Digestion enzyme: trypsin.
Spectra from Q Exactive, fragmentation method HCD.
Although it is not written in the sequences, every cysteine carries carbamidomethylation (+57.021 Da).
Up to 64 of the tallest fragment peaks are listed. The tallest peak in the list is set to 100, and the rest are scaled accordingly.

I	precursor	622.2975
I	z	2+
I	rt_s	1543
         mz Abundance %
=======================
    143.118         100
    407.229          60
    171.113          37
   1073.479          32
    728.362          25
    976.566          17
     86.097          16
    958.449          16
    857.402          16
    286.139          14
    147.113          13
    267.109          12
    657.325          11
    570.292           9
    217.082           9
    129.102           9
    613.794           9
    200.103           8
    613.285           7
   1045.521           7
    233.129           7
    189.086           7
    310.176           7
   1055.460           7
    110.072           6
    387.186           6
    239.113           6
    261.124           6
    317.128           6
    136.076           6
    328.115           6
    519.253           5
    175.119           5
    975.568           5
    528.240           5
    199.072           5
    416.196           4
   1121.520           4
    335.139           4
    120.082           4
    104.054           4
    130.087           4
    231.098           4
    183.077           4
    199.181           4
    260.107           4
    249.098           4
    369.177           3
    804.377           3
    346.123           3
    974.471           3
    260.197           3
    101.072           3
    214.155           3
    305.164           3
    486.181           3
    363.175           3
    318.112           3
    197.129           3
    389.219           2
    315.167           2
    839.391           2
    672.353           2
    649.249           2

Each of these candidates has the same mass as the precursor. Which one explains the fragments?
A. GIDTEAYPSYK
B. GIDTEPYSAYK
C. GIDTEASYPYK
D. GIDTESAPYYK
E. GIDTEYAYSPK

C, that is, GIDTEASYPYK.

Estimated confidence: near certain, 99%
Fragment ions: L/I immonium (86.097) | y(1)-H2O (129.102) | y(1)-NH3 (130.087) | Y immonium (136.076) | a(2) (143.118) | y(1) (147.113) | b(2) (171.113) | int(DT-CO) (189.086) | int(DT-H2O) (199.072) | int(DT) (217.082) | int(TE) (231.098) | int(YP-CO) (233.129) | int(YP) (261.124) | b(3) (286.139) | y(2) (310.176) | int(DTE-H2O) (328.115) | int(DTE) (346.123) | b(4)-H2O (369.177) | b(4) (387.186) | y(3)-H2O (389.219) | y(3) (407.229) | y(9)-H2O++ (528.240) | y(4) (570.292) | precursor-H2O++ (613.285) | y(5) (657.325) | y(6) (728.362) | y(7)-H2O (839.391) | y(7) (857.402) | y(8) (958.449) | y(9)-H2O (1055.460) | y(9) (1073.479)